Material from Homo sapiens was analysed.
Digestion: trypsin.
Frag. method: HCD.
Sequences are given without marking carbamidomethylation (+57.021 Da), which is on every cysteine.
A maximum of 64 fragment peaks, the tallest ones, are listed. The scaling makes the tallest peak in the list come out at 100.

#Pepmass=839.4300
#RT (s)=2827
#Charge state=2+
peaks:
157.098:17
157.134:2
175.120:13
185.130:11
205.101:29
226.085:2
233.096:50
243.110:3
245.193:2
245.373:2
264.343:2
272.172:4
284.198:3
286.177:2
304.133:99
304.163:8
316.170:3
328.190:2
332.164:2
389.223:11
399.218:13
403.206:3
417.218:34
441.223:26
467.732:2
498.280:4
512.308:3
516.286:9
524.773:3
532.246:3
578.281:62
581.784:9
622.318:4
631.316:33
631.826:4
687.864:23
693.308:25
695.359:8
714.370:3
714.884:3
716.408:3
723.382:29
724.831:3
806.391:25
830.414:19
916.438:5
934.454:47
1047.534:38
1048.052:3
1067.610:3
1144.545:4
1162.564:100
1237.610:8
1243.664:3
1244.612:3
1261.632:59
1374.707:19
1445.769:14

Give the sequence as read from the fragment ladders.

The precursor at m/z 839.4300 with charge 2+ has a neutral mass of 1676.845 Da.

y series (read from the C-terminus; start 19.018, water plus a proton):
y1 175.120: +156.102 = R
y2 304.163: +129.043 = E
y3 441.223: +137.060 = H
y4 578.281: +137.058 = H
y5 693.308: +115.027 = D
y6 806.391: +113.083 = L/I
y7 934.454: +128.063 = Q
y8 1047.534: +113.080 = L/I
y9 1162.564: +115.030 = D
y10 1261.632: +99.068 = V
MH+ - last y ion: 416.22 = a gap, not read here

Reading from the N-terminal end, the b series starts at a proton (1.007):
b2 233.096: +232.089 = a gap that may be M + T (this step gives no order)
b3 304.133: +71.037 = A
b4 417.218: +113.085 = L/I
b5 516.286: +99.068 = V
b6 631.316: +115.030 = D

Reading, N- to C-terminus: [232.089]ALVDLQLDHHER (unresolved stretches are given as masses). L stands for leucine or isoleucine, which have the same mass.

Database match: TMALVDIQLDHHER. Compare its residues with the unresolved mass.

- TM: calculated 232.088, observed 232.089
The whole peptide comes to 1676.830 Da, against 1676.845 measured.

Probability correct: 0.99
Marked peaks:
| m/z | ion |
|---|---|
| 1162.564 | y9 |
| 304.133 | b3 |
| 578.281 | y4 |
| 1261.632 | y10 |
| 233.096 | b2 |
| 934.454 | y7 |
| 1047.534 | y8 |
| 417.218 | b4 |
| 631.316 | b6 |
| 723.382 | y12^2+ |
| 205.101 | a2 |
| 441.223 | y3 |
| 693.308 | y5 |
| 806.391 | y6 |
| 687.864 | y11^2+ |
| 830.414 | prec-H2O^2+ |
| 175.120 | y1 |
| 389.223 | a4 |
| 185.130 | int(AL) |
| 516.286 | b5 |
| 581.784 | y9^2+ |
| 304.163 | y2 |
| 916.438 | y7-H2O |
| 498.280 | b5-H2O |
| 622.318 | y10-H2O^2+ |
| 1144.545 | y9-H2O |
| 284.198 | int(ALV) |
| 1244.612 | y10-NH3 |
| 316.170 | int(MAL) |
| 714.370 | y12-H2O^2+ |
| 328.190 | int(LVD) |
| 467.732 | y7^2+ |
| 157.134 | int(AL-CO) |